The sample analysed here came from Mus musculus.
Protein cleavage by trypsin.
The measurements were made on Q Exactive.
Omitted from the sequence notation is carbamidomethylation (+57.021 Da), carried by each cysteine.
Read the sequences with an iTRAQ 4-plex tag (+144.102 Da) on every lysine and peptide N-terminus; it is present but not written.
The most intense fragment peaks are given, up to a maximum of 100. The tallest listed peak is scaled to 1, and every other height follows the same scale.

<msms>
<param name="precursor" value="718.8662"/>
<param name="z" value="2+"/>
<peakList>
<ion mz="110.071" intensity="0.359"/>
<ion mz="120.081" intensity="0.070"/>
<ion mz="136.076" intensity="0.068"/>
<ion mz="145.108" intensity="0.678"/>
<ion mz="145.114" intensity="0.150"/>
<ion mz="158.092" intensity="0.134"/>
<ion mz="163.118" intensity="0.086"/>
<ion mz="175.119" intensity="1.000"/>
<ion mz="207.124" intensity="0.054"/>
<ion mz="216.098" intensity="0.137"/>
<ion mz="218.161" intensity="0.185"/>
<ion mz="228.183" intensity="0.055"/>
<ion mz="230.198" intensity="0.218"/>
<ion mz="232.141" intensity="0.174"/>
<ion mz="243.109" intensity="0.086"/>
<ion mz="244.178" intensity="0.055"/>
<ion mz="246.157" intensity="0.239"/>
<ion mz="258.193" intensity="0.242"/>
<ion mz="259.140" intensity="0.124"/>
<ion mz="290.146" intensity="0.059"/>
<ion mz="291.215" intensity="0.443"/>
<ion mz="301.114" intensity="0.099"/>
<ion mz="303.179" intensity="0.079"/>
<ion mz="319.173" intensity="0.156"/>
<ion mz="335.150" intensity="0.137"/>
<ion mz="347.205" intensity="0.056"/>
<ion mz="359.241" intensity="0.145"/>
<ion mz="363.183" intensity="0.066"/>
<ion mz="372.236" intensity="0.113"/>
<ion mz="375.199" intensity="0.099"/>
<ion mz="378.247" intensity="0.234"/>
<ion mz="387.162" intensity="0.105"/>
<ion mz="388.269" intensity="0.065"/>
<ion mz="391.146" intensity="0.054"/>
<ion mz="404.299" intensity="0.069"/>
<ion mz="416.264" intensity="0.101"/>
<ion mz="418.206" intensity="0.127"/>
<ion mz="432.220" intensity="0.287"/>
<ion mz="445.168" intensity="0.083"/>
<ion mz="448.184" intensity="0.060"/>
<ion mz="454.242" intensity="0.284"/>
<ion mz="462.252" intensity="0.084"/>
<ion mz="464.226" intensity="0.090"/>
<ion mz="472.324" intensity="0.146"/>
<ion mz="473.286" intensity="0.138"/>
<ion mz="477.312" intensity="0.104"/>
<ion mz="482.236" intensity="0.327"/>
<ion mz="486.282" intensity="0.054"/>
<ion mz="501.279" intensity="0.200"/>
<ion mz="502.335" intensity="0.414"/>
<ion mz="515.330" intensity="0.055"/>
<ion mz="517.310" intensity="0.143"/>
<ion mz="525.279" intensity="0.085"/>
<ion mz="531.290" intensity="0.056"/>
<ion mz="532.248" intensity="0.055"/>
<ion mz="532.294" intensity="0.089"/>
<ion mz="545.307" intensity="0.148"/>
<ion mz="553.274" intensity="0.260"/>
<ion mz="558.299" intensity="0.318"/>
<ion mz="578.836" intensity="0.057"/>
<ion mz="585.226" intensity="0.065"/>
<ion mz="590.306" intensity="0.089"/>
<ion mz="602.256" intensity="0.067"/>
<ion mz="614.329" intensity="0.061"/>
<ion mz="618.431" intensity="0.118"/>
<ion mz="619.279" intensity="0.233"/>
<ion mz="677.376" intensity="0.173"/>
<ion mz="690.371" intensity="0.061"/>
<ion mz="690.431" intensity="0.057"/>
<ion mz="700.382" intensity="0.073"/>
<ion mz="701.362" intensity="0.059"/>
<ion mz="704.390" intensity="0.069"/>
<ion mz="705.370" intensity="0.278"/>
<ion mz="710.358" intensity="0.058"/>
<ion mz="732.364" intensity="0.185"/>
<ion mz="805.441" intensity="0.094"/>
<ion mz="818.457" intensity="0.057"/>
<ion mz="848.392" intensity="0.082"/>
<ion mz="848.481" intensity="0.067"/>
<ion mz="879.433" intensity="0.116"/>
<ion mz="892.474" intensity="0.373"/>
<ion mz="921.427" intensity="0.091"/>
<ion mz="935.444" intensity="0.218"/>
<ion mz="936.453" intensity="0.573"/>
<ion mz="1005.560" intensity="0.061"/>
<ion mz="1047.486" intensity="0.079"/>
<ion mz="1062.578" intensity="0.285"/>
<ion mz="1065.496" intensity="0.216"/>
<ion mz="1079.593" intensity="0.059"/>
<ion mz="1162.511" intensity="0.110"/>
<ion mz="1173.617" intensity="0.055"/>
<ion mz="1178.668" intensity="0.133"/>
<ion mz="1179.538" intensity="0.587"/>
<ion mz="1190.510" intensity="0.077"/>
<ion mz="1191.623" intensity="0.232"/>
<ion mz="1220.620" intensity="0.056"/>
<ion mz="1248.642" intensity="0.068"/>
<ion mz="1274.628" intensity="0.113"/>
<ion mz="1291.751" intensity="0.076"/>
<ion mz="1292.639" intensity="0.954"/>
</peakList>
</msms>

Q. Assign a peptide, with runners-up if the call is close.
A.
1. LNEGFISQNDR [very high]

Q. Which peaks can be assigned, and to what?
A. y1 +R 175.119 | y2 +D 290.146 | y4 +QN 532.248 | y5 +S 619.279 | y6 +I 732.364 | y7 +F 879.433 | y8 +G 936.453 | y9 +E 1065.496 | y10 +N 1179.538 | b1 +L 258.193 | b2 +N 372.236 | b3 +E 501.279 | b4 +G 558.299 | b5 +F 705.370 | b6 +I 818.457 | y1-NH3 158.092 | y3-NH3 387.162 | y5-NH3 602.256 | y9-H2O 1047.486 | y10-NH3 1162.511 | a1 230.198 | a3 473.286 | a5 677.376 | p-NH3^2+ 710.358 | internal NEG 301.114 | internal SQND 445.168 | internal NEGF 448.184 | immonium F 120.081 | whole tag 145.108

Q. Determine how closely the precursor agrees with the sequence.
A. Against the calculated m/z of 718.8661, the error is +0.1 ppm.

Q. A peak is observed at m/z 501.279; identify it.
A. At m/z 501.279 the ion is b3, which denotes the first 3 residues (LNE), charge 1+.